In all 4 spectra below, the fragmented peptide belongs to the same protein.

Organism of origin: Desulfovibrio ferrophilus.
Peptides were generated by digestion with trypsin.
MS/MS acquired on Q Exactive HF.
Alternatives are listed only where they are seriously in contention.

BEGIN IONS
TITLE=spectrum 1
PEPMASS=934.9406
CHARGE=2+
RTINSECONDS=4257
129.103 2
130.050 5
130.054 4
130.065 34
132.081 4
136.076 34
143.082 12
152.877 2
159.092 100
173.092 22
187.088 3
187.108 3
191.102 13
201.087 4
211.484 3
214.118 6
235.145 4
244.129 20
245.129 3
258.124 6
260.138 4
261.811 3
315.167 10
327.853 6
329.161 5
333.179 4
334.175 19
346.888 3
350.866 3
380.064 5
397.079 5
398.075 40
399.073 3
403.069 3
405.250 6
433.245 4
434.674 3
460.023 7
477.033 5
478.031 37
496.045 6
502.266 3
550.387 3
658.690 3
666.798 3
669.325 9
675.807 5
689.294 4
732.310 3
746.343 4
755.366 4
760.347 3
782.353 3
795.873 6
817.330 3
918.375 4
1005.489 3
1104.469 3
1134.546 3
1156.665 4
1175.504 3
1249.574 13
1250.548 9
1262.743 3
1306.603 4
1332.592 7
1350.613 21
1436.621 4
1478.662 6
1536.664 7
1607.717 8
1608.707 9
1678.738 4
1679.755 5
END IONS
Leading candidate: LGYVSVDRDEDTWAAAT, 99%
Assigned peaks: 191.102 y2, 333.179 y4, 1250.548 y11, 1436.621 y13, 334.175 b3, 433.245 b4, 1005.489 b9, 1134.546 b10, 1249.574 b11, 1350.613 b12, 675.807 b12^2, 1607.717 b14, 1678.738 b15, 173.092 y2-H2O, 244.129 y3-H2O, 315.167 y4-H2O, 502.266 b5-H2O, 1332.592 b12-H2O, 666.798 b12-H2O^2, 760.347 b13-NH3^2, 795.873 b14-NH3^2, 405.250 a4, 143.082 internal AA, 187.108 internal VS, 214.118 internal AAA, 258.124 internal WA, 329.161 internal WAA, 136.076 immonium Y, 159.092 immonium W, 1608.707 b14 13C, 1679.755 b15 13C

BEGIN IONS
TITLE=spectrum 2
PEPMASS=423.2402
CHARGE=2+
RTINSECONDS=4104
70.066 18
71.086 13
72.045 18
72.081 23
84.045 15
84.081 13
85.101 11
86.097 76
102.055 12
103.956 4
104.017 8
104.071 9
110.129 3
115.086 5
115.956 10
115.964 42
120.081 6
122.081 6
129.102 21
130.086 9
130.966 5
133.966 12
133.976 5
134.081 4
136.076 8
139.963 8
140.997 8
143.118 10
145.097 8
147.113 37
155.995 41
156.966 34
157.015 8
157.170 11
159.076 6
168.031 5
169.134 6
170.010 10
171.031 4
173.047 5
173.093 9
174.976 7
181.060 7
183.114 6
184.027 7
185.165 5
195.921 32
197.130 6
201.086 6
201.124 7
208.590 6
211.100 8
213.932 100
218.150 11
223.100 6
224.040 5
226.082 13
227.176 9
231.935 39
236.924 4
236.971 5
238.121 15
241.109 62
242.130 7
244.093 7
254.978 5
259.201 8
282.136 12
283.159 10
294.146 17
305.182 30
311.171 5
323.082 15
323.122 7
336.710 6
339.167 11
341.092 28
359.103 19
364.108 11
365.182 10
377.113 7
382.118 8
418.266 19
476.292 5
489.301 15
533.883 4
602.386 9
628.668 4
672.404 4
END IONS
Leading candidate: ENLALSAK, 99%
Assigned peaks: 147.113 y1, 218.150 y2, 305.182 y3, 418.266 y4, 489.301 y5, 602.386 y6, 244.093 b2, 129.102 y1-H2O, 130.086 y1-NH3, 201.124 y2-NH3, 226.082 b2-H2O, 339.167 b3-H2O, 102.055 a1, 84.045 immonium E-H2O, 84.081 immonium K-NH3, 86.097 immonium L/I

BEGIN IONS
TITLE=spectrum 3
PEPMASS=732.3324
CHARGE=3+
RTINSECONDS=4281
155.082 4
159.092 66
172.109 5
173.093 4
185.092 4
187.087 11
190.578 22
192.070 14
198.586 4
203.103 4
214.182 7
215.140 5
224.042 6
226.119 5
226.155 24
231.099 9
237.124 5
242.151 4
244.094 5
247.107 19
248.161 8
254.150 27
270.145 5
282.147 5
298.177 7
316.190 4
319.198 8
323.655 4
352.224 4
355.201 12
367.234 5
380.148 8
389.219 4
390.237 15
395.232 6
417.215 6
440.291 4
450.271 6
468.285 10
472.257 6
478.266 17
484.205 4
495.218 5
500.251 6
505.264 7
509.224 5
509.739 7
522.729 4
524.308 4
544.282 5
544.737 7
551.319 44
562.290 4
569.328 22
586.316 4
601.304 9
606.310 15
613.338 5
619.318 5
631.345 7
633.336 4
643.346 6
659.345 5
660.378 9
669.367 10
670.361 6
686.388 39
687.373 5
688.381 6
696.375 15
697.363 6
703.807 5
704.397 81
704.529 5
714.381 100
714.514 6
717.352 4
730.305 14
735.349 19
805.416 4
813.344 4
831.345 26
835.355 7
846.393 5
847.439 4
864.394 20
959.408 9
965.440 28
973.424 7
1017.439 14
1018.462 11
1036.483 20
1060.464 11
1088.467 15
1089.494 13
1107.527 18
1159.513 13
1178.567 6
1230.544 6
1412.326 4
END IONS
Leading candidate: VDRDEDTWAAATEETDAATK, 99%
Assigned peaks: 248.161 y2, 319.198 y3, 390.237 y4, 505.264 y5, 606.310 y6, 735.349 y7, 864.394 y8, 965.440 y9, 1036.483 y10, 1107.527 y11, 1178.567 y12, 730.305 b6, 831.345 b7, 1017.439 b8, 509.224 b8^2, 1088.467 b9, 544.737 b9^2, 1159.513 b10, 1230.544 b11, 717.352 y7-H2O, 846.393 y8-H2O, 1018.462 y10-H2O, 509.739 y10-H2O^2, 1089.494 y11-H2O, 813.344 b7-H2O, 159.092 immonium W

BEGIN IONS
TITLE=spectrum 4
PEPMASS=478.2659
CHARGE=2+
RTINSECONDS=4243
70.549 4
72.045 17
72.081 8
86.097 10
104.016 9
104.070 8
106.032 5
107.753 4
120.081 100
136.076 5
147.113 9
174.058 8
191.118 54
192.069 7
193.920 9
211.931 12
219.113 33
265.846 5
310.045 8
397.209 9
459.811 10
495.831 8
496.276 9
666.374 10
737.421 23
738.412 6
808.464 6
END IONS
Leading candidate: FAAGIVSYK, 99%
Assigned peaks: 147.113 y1, 397.209 y3, 496.276 y4, 737.421 y7, 808.464 y8, 219.113 b2, 191.118 a2, 72.081 immonium V, 86.097 immonium L/I, 120.081 immonium F, 136.076 immonium Y

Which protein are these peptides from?
Porin (DFE_1517, A0A2Z6AYH9).

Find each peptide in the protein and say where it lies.
FAAGIVSYK (272-280), ENLALSAK (399-406), LGYVSVDRDEDTWAAAT (407-423), VDRDEDTWAAATEETDAATK (412-431).

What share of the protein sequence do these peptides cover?
The peptides include 42 of the 440 residues of the protein (10%).